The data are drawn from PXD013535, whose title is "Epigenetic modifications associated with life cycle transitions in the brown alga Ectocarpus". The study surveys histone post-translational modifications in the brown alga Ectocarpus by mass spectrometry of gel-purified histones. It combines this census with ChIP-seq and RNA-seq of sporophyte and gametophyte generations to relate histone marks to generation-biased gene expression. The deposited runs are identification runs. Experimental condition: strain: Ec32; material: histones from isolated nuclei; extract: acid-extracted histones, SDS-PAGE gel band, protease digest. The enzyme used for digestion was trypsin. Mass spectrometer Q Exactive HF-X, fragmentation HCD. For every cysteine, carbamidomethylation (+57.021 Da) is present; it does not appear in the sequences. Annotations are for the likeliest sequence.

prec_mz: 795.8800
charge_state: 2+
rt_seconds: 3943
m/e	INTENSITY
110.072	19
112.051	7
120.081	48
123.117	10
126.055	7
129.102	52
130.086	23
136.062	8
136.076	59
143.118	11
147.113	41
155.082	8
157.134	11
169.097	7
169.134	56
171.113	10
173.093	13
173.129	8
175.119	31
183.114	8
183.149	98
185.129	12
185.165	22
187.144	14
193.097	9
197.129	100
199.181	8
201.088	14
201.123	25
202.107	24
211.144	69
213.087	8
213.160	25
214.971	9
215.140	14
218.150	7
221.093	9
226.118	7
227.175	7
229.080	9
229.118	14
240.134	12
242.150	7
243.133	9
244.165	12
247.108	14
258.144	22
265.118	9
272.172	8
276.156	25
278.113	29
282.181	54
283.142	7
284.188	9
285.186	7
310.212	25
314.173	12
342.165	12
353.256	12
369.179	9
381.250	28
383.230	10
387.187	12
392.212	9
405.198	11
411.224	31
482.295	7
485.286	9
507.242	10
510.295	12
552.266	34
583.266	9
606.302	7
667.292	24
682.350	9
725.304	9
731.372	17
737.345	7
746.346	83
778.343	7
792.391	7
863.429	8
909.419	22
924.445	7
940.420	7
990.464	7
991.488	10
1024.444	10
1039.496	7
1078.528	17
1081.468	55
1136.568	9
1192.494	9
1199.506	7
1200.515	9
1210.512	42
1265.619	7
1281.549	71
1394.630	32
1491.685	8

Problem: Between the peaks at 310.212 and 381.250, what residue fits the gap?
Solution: Between the peaks lies a gap of 71.038, matching alanine (A), for which the residue mass is 71.037.

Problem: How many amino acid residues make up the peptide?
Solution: 14 amino acid residues.

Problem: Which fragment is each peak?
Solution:
imm. F 120.081
y(1)-H2O 129.102
y(1)-NH3 130.086
y(1) 147.113
int LA-CO 157.134
a(2) 169.134
int AE-CO 173.093
int PL-CO 183.149
int LA 185.129
b(2) 197.129
int AE 201.088
int DL-CO 201.123
int PL 211.144
int LE-CO 215.140
int DL 229.118
int LE 243.133
y(2)-H2O 258.144
y(2) 276.156
int PLA 282.181
b(3) 310.212
int LAE 314.173
a(4) 353.256
b(4) 381.250
y(3)-H2O 387.187
y(3) 405.198
int PLAE 411.224
a(5) 482.295
b(5) 510.295
y(4) 552.266
y(5) 667.292
y(13)-H2O++ 737.345
y(13)++ 746.346
y(7) 909.419
y(8) 1024.444
b(10) 1039.496
y(9) 1081.468
y(10)-H2O 1192.494
y(10) 1210.512
y(11) 1281.549
y(12) 1394.630
y(13) 1491.685

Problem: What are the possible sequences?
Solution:
* VPLAEGDLEDFEEK: 99%